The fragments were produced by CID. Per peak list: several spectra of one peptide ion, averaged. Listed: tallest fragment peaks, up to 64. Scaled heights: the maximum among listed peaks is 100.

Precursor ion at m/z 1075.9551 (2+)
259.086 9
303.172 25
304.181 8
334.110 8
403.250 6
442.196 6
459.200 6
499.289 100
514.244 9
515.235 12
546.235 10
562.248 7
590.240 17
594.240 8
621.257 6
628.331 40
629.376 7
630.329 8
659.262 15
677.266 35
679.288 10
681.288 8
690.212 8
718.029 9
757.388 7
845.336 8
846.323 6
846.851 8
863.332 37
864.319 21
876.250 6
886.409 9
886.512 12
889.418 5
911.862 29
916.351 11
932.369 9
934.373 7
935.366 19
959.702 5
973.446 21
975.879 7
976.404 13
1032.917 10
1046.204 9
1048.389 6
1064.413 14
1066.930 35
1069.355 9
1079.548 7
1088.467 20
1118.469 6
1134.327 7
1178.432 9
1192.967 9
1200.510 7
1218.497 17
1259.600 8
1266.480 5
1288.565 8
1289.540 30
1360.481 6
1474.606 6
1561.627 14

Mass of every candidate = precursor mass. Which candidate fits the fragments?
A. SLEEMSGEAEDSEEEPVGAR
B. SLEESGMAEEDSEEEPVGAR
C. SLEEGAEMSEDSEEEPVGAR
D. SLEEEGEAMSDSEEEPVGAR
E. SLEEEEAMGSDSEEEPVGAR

The answer is A. Compare the matched b and y ions: 17 for A, 13 for B, 12 for C, 13 for D and 12 for E.

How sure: 99%
Fragment assignments:
499.29,y5
628.33,y6
863.33,b8
677.27,b6
1066.93,parent-H2O^2
303.17,y3
973.45,y9
1088.47,y10
590.24,b5
659.26,b6-H2O
1561.63,y15
916.35,b9-H2O
886.41,y8
259.09,int. EE
1178.43,b11
845.34,b8-H2O
846.85,y16^2
1288.57,y12
934.37,b9
562.25,a5
975.88,y18^2
1474.61,y14
459.20,b4